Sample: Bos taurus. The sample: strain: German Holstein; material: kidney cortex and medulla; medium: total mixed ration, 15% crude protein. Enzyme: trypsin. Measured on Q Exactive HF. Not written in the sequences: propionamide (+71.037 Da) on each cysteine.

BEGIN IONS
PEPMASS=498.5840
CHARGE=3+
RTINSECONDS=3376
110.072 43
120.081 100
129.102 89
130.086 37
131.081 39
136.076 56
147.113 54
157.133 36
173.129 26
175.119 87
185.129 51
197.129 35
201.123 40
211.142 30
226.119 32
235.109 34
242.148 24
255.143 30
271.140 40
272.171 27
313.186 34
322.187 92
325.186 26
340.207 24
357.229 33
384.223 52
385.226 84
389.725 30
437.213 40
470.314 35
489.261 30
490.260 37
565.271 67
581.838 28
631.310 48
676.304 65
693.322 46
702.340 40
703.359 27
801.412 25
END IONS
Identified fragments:
120.081: immonium F
322.187: y2+
175.119: y1+
565.271: y4+
676.304: y5-NH3+
136.076: immonium Y
631.310: b5+
693.322: y5+
702.340: b6+
437.213: y3+
211.142: b2+
801.412: b7+
Hits:
1) LPYQEAVQQDFR, probability 0.99
Modified residues: none
Molecular formula: C67H100N18O21
Monoisotopic mass: 1492.7310 Da
Error: -0.6 ppm
Cleavages seen: 8 of 11
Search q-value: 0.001
From protein: alpha-mannosidase (MAN2C1, F1MWT0)
Position in protein: 54-65
Species: Bos taurus
Stretches of unproven order: L1-P2, Y3-E5